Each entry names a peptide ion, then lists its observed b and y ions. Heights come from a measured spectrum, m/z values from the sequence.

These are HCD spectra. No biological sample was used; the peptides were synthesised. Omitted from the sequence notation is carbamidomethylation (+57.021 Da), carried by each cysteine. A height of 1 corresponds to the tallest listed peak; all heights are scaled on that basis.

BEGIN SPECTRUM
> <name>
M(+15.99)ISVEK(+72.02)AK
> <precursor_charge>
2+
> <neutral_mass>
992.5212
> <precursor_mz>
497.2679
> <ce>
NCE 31
147.113/0.42 y1
218.150/0.11 y2
261.127/0.19 b2
323.692/0.02 y5(2+)
348.159/0.06 b3
388.697/0.01 b6(2+)
418.266/0.10 y3
447.227/0.01 b4
547.309/0.22 y4
576.270/0.03 b5
646.377/0.19 y5
733.409/1.00 y6
846.493/0.09 y7
END SPECTRUM

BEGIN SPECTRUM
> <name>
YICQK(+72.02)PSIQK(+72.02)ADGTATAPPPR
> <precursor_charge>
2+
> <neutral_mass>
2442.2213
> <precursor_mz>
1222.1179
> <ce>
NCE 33
175.119/0.18 y1
277.155/0.11 b2
369.224/0.11 y3
466.277/0.83 y4
537.314/0.18 y5
867.468/0.53 y9
982.495/0.18 y10
1053.532/0.18 y11
1253.648/0.15 y12
1381.707/0.28 y13
1494.791/0.11 y14
1581.823/0.08 y15
1678.876/1.00 y16
1878.992/0.10 y17
END SPECTRUM

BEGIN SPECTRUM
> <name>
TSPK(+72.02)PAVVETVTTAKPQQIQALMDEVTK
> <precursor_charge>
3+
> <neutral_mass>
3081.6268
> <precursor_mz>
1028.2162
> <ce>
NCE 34
147.113/0.23 y1
189.087/0.14 b2
248.160/0.13 y2
347.229/0.11 y3
476.271/0.27 y4
486.256/0.22 b4
591.298/0.16 y5
722.339/0.24 y6
835.423/0.13 y7
951.504/0.16 y17(2+)
1116.083/0.17 y20(2+)
1299.196/0.54 y24(2+)
1500.773/1.00 y13
1628.868/0.24 y14
1902.000/0.12 y17
END SPECTRUM

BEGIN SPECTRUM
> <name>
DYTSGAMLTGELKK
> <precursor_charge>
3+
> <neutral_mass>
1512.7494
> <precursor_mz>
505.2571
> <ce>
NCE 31
147.113/0.67 y1
275.208/0.15 y2
279.098/0.46 b2
287.682/0.01 y5(2+)
338.205/0.04 y6(2+)
380.145/0.10 b3
388.292/0.21 y3
394.747/0.02 y7(2+)
495.786/0.11 y9(2+)
517.334/0.03 y4
524.199/0.01 b5
524.297/0.27 y10(2+)
567.813/0.31 y11(2+)
574.356/0.57 y5
595.236/0.03 b6
618.337/0.69 y12(2+)
675.404/1.00 y6
788.488/0.51 y7
919.528/0.28 y8
990.565/0.09 y9
1047.587/0.22 y10
1134.619/0.02 y11
END SPECTRUM

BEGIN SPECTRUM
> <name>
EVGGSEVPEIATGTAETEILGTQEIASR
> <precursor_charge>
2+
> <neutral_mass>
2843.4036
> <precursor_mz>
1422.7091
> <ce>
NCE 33
175.119/0.28 y1
229.118/0.18 b2
262.151/0.19 y2
333.188/0.25 y3
430.193/0.36 b5
559.236/0.61 b6
658.304/0.27 b7
703.373/0.33 y6
804.421/0.21 y7
861.442/1.00 y8
974.527/0.71 y9
1087.611/0.35 y10
1317.701/0.74 y12
1446.743/0.24 y13
1517.781/0.40 y14
1675.850/0.42 y16
1776.897/0.34 y17
1847.935/0.62 y18
END SPECTRUM

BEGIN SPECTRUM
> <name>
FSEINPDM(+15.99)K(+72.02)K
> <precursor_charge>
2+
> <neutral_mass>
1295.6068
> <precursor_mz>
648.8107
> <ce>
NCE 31
147.113/0.70 y1
235.108/0.53 b2
347.229/0.26 y2
353.676/0.04 y5(2+)
364.150/0.62 b3
410.697/0.03 y6(2+)
467.239/0.05 y7(2+)
494.264/0.35 y3
575.276/0.12 y9(2+)
688.330/0.06 b6
706.344/1.00 y5
803.357/0.11 b7
820.387/0.71 y6
933.471/0.51 y7
1062.514/0.39 y8
1149.546/0.13 y9
END SPECTRUM

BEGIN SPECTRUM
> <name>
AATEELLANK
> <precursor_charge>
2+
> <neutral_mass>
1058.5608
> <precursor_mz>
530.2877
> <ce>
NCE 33
143.081/0.41 b2
147.113/0.34 y1
244.129/0.31 b3
261.156/0.50 y2
279.684/0.02 y5(2+)
332.193/0.62 y3
373.172/0.02 b4
445.277/0.50 y4
459.251/0.04 y8(2+)
502.214/0.04 b5
558.361/0.50 y5
615.298/0.05 b6
687.404/1.00 y6
728.383/0.03 b7
799.420/0.05 b8
816.446/0.65 y7
917.494/0.61 y8
988.531/0.11 y9
END SPECTRUM

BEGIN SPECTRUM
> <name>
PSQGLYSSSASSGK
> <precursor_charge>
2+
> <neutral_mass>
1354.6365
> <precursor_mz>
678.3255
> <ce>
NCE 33
147.113/0.08 y1
185.092/0.89 b2
204.134/0.21 y2
291.166/0.17 y3
313.151/0.15 b3
370.172/0.21 b4
378.198/0.19 y4
449.235/0.10 y5
483.256/0.14 b5
536.267/0.12 y6
623.299/0.14 y7
710.332/0.67 y8
873.395/1.00 y9
986.479/0.28 y10
1043.500/0.58 y11
1171.559/0.16 y12
1258.591/0.29 y13
END SPECTRUM